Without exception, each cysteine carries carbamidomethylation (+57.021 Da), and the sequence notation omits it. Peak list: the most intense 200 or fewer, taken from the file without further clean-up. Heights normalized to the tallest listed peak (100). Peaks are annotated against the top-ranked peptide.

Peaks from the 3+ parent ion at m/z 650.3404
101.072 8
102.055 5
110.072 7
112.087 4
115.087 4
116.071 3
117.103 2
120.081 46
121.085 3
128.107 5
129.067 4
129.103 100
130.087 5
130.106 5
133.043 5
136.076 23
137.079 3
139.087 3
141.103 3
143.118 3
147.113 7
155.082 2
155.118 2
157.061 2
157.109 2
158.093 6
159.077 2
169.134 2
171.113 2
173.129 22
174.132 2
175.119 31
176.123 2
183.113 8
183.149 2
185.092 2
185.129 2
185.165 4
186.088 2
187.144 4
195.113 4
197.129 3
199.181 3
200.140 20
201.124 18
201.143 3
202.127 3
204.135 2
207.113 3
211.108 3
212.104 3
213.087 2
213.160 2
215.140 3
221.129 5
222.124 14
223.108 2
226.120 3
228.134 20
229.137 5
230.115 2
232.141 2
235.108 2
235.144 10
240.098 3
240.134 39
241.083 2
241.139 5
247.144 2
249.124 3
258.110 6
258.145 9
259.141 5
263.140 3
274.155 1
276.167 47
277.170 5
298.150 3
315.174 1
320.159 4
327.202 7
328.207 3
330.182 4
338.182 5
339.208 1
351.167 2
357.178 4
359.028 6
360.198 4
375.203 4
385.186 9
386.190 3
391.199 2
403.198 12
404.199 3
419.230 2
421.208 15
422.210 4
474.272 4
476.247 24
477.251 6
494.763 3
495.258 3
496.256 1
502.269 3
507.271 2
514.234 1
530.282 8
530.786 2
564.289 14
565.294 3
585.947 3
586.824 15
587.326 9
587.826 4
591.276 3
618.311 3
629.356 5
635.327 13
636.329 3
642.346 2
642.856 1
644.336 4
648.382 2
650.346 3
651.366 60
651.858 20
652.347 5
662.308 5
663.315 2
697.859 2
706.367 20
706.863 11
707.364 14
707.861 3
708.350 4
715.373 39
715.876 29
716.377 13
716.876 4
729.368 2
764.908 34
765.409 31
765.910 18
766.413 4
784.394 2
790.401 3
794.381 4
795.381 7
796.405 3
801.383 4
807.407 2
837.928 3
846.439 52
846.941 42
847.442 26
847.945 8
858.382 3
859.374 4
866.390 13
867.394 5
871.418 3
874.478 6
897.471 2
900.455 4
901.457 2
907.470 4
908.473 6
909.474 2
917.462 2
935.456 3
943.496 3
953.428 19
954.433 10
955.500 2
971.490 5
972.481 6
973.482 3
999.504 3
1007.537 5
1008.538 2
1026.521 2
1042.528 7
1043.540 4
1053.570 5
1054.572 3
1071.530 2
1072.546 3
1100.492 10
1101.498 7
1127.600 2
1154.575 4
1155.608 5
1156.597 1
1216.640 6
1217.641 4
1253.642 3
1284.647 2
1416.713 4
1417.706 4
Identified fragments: 175.119 y1 +R; 276.167 y2 +T; 476.247 y4 +AE; 591.276 y5 +D; 662.308 y6 +A; 494.763 y9^2+ +AVR; 530.282 y10^2+ +A; 586.824 y11^2+ +L; 715.373 y13^2+ +QE; 764.908 y14^2+ +V; 846.439 y15^2+ +Y; 258.145 b2 +EK; 421.208 b3 +Y; 211.108 b3^2+; 157.109 y1-18; 158.093 y1-17; 259.141 y2-17; 230.115 y4-17^2+; 801.383 y7-17; 900.455 y8-17; 971.490 y9-17; 1042.528 y10-17; 1155.608 y11-17; 1284.647 y12-17; 642.346 y12-18^2+; 706.367 y13-18^2+; 837.928 y15-17^2+; 240.134 b2-18; 403.198 b3-18; 502.269 b4-18; 943.496 b8-18; 102.055 a1; 644.336 prec-18^3+; 650.346 prec^3+; 143.118 AV-28 internal; 171.113 AV internal; 185.129 LA internal; 200.140 VQ-28 internal; 228.134 VQ internal; 235.144 YV-28 internal; 240.098 QE-18 internal; 258.110 QE internal; 263.140 YV internal; 357.178 VQE internal; 391.199 YVQ internal; 101.072 imm Q; 112.087 imm R-17; 136.076 imm Y; 137.079 imm Y M+1; 176.123 y1 M+1; 201.143 VQ-28 internal M+1; 229.137 VQ internal M+1; 241.139 b2-18 M+1; 277.170 y2 M+1; 404.199 b3-18 M+1; 422.210 b3 M+1; 477.251 y4 M+1; 530.786 y10^2+ M+1; 587.326 y11^2+ M+1; 587.826 y11^2+ M+2; 663.315 y6 M+1; 706.863 y13-18^2+ M+1; 707.364 y13-18^2+ M+2; 707.861 y13-18^2+ M+3; 715.876 y13^2+ M+1; 716.377 y13^2+ M+2; 716.876 y13^2+ M+3; 765.409 y14^2+ M+1; 765.910 y14^2+ M+2; 766.413 y14^2+ M+3; 846.941 y15^2+ M+1; 847.442 y15^2+ M+2; 847.945 y15^2+ M+3; 901.457 y8-17 M+1; 1043.540 y10-17 M+1
Rank 1: EKYVQELAAVRADAETR, probability 99%
Monoisotopic mass: 1948.0014 Da
Precursor error: -1.0 ppm
Share of listed intensity explained: 52%
From protein: Nuclear mitotic apparatus protein 1 (NUMA1, Q14980)
Organism: Homo sapiens
Precursor neutral mass: 1947.999 Da
Residues the ladder does not order: E1-K2, Q5-E6, A9-R11, A14-E15

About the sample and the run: Species: Homo sapiens. Sample details: material: peripheral blood mononuclear cells; treatment: inflammatory stimulation plus dexamethasone; extract: nuclear proteins; method: Q Exactive LC-MS/MS. Digestion of the proteins employed trypsin. The experiment used HCD for fragmentation.